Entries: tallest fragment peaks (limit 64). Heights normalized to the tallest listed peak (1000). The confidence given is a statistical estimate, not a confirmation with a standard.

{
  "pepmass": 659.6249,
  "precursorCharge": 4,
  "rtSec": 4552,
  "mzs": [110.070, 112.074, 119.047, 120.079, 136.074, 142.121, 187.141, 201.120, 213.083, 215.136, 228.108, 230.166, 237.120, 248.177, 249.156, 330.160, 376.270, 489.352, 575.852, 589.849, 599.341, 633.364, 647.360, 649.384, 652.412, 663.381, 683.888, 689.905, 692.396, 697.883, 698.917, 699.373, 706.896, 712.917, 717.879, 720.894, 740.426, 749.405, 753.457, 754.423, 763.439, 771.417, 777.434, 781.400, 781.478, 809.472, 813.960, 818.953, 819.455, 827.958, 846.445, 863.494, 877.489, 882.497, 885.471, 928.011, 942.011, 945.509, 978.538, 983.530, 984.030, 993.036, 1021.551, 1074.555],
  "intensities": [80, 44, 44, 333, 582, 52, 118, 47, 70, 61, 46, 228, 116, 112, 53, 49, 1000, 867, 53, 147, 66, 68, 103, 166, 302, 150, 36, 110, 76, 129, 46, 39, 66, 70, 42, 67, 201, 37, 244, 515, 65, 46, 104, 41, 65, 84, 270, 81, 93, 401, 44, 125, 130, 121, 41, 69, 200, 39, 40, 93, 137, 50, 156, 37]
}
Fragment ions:
120.08 → Imm-F
136.07 → Imm-Y
187.14 → a2
213.08 → int PD
215.14 → b2
230.17 → tag ion
330.16 → b3
376.27 → y1
489.35 → y2
599.34 → b5
647.36 → y12+++
652.41 → y3
689.91 → b10++
699.37 → int PDK[+229.1629]E
753.46 → y4
754.42 → b11++
781.48 → a7
809.47 → b7
818.95 → b12-H2O++
819.46 → b12-H2O++ isotope
827.96 → b12++
846.45 → int PDK[+229.1629]EF
877.49 → b13++
882.50 → y5
942.01 → b14++
945.51 → int PDK[+229.1629]EFV
983.53 → b15-H2O++
984.03 → b15-H2O++ isotope
1021.55 → b9
Peptide: LTDIRPIPDK[+229.1629]EFVETYIK[+229.1629], probability 99%
Modifications: a TMT 6/10/11-plex tag on K10 and a TMT 6/10/11-plex tag on K18 | Chemical formula: C117[13C]8H201N25[15N]2O34 | Error: -12.6 ppm | Share of listed intensity explained: 69% | Cleavages seen: 14 of 17 | Source protein: Syndetin (Vps50, Q8CI71) | Protein's organism: Mus musculus | Neutral mass: 2634.470 Da | Order not shown by the fragments: L1-T2, I4-R5, P8-D9

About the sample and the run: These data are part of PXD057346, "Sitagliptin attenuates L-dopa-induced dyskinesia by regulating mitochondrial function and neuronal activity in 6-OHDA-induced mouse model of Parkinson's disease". Origin (species): Mus musculus. Conditions of this sample: run type: fraction series; material: striatum; mixed conditions: vehicle + L-dopa and sitagliptin + L-dopa; fraction: fraction 03. Proteolysis: trypsin. Note that the data were acquired on Orbitrap Exploris 240 with HCD fragmentation.